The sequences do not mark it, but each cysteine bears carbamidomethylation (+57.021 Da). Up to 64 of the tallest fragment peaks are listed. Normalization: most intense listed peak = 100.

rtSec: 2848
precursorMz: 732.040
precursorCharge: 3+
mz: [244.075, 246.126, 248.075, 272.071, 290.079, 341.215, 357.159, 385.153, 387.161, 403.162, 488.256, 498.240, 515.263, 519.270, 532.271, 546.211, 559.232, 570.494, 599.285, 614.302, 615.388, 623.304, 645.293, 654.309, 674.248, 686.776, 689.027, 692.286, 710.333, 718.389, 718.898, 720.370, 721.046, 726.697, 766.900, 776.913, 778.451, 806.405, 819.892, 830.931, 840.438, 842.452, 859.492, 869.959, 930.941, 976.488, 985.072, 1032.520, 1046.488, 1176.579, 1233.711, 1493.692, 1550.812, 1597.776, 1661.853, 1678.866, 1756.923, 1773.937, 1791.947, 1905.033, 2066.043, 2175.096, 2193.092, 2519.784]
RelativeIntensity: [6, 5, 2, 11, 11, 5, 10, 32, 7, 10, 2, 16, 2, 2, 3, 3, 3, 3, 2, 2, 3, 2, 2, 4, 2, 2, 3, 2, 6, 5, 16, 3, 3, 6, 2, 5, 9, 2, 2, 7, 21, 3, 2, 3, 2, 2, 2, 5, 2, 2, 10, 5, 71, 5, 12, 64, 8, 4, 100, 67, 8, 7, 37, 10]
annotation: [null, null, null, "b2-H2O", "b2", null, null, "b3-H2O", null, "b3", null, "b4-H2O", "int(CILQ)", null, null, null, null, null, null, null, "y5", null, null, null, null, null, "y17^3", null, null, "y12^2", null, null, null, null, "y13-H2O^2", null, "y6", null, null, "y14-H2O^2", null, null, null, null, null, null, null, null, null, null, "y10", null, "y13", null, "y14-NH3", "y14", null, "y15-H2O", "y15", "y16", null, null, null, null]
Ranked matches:
1) ECILQDSDLDKVYQNIIK (high)
Matched intensity: 65%
Bonds covered: 9 of 17
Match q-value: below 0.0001
From protein: Hypothetical lipoprotein (Fjoh_4302, A5FBV5)
Taxon: Flavobacterium johnsoniae
Measured neutral mass: 2193.098 Da
Stretches of unproven order: S7-D8, L9-V12, Q14-K18

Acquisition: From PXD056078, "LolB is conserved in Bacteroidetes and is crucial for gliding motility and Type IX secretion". Species sampled: Flavobacterium johnsoniae. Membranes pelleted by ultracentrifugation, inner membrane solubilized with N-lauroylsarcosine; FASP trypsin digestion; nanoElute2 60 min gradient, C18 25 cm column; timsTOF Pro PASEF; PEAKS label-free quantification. Proteins were proteolysed with trypsin. Instrument used: timsTOF Pro.